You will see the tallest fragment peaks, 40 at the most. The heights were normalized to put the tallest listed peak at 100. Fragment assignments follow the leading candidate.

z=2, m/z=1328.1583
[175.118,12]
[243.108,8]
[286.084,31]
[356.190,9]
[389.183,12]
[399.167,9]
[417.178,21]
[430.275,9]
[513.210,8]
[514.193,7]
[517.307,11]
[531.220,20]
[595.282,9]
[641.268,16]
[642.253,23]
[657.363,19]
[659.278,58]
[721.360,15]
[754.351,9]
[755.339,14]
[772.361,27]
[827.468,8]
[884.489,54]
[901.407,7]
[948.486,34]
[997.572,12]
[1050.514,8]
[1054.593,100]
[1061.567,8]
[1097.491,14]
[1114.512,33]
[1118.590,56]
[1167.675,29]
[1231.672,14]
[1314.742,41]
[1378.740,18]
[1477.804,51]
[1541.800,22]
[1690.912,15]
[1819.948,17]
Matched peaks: [(175.118, "y1"), (430.275, "y4"), (517.307, "y5"), (721.360, "y7"), (948.486, "y10"), (1061.567, "y11"), (1118.590, "y12"), (1231.672, "y13"), (1378.740, "y14"), (1541.800, "y15"), (417.178, "b3"), (531.220, "b4"), (659.278, "b5"), (772.361, "b6"), (901.407, "b7"), (1114.512, "b9"), (657.363, "y7-CH4SO"), (827.468, "y9-CH4SO"), (884.489, "y10-CH4SO"), (997.572, "y11-CH4SO"), (1054.593, "y12-CH4SO"), (1167.675, "y13-CH4SO"), (1314.742, "y14-CH4SO"), (1477.804, "y15-CH4SO"), (1690.912, "y17-CH4SO"), (1819.948, "y18-CH4SO"), (286.084, "b2-H2O"), (399.167, "b3-H2O"), (513.210, "b4-H2O"), (514.193, "b4-NH3"), (595.282, "b5-CH4SO"), (641.268, "b5-H2O"), (642.253, "b5-NH3"), (754.351, "b6-H2O"), (755.339, "b6-NH3"), (1050.514, "b9-CH4SO"), (1097.491, "b9-NH3"), (389.183, "a3"), (243.108, "internal NQ"), (356.190, "internal LNQ")]
Candidate peptides:
- [Acetyl]-M[Oxidation]NLNQIENVYFIGIGGIGM[Oxidation]SALAR	0.99
Mods: acetylation on the N-terminus, oxidation on M1 and oxidation on M19
Calculated mass: 2654.3196 Da
Precursor error: -6.6 ppm
Bonds covered: 15 of 23
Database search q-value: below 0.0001
Measured neutral mass: 2654.302 Da
Order taken from the database: M1-L3, N8-V9, G15-I17, G18-M19, A21-A23

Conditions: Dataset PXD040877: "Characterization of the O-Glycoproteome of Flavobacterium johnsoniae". Sampled organism(s): Flavobacterium johnsoniae UW101. Conditions of this sample: strain: UW101; material: soluble fraction; extract: SDS-PAGE gel bands, trypsin digest. Proteins were cut into peptides with trypsin. Spectrometer: Orbitrap Fusion Lumos.